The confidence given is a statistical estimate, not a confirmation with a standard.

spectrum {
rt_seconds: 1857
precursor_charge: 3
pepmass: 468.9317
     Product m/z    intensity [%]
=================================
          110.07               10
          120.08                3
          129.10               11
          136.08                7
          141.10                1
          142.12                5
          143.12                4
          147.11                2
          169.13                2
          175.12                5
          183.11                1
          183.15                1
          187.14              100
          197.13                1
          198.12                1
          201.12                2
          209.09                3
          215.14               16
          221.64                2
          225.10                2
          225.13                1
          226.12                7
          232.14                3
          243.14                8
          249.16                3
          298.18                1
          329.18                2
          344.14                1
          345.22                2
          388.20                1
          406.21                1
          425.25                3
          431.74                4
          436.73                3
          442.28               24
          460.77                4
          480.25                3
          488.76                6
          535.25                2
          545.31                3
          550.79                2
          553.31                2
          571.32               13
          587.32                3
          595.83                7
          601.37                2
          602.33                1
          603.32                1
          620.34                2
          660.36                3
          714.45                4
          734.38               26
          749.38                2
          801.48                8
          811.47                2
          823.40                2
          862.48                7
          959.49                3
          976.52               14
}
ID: TITINKYEPLGR
Certainty: 0.99
Next best: none found
Modifications: none | Chemical formula: C63H105N17O19 | Monoisotopic mass: 1403.7773 Da | Precursor error: -2.8 ppm | Matched intensity: 72% | Cleavages seen: 10 of 11 | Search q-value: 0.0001 | Precursor neutral mass: 1403.773 Da
Fragment matches: Y immonium at 136.08, y1+ at 175.12, a2+ at 187.14, b2-H2O+ at 197.13, b2+ at 215.14, y4++ at 221.64, y2+ at 232.14, int. NK at 243.14, b3-H2O+ at 298.18, int. TIN at 329.18, y3+ at 345.22, int. NKY at 406.21, y4-NH3+ at 425.25, y7++ at 431.74, y4+ at 442.28, y8-NH3++ at 480.25, y8++ at 488.76, int. NKYE at 535.25, y9++ at 545.31, y5-H2O+ at 553.31, y5+ at 571.32, y10++ at 595.83, y6+ at 734.38, y7+ at 862.48, y8-NH3+ at 959.49, y8+ at 976.52

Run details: Enzymatic digestion was performed using trypsin. Instrument: Orbitrap Exploris 480, HCD.